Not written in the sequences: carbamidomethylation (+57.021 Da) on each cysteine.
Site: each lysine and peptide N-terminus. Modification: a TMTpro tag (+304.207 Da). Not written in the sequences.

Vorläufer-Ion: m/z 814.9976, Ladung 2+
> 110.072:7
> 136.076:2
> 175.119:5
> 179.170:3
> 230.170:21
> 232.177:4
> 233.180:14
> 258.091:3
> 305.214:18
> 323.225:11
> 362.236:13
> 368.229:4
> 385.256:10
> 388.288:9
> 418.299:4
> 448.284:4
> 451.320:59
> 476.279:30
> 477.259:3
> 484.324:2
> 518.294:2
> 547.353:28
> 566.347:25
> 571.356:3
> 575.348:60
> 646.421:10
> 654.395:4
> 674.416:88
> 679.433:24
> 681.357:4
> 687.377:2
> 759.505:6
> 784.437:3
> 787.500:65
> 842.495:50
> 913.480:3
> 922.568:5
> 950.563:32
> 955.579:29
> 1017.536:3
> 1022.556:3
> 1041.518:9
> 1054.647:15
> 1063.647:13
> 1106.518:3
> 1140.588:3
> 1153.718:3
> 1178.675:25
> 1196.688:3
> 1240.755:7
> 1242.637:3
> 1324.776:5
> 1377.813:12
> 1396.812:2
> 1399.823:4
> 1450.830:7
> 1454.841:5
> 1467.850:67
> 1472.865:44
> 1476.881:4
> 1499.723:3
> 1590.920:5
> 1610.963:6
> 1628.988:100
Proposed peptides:
1) GNVVIYLDK 0.99
Mods: only the fixed ones
Bond coverage: 8 of 8
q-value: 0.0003
Measured neutral mass: 1627.981 Da
Residues whose order the peaks leave open: none
Fragment assignments: 451.320 is y1; 566.347 is y2; 679.433 is y3; 842.495 is y4; 955.579 is y5; 1054.647 is y6; 1153.718 is y7; 362.236 is b1; 476.279 is b2; 575.348 is b3; 674.416 is b4; 787.500 is b5; 950.563 is b6; 1063.647 is b7; 1178.675 is b8; 448.284 is a2; 547.353 is a3; 646.421 is a4; 759.505 is a5; 922.568 is a6; 1628.988 is parent; 136.076 is imm(Y); 305.214 is cleaved tag

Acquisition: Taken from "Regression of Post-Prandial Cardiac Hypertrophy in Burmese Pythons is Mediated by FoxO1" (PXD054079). Sampled organism(s): Python bivittatus. The sample: material: heart ventricle tissue; mixed: pooled feeding timepoints (TMT multiplex). Protease used: trypsin. What were the spectra measured on? Q Exactive HF-X. The software merged each recognised isotope cluster into one peak at charge 1.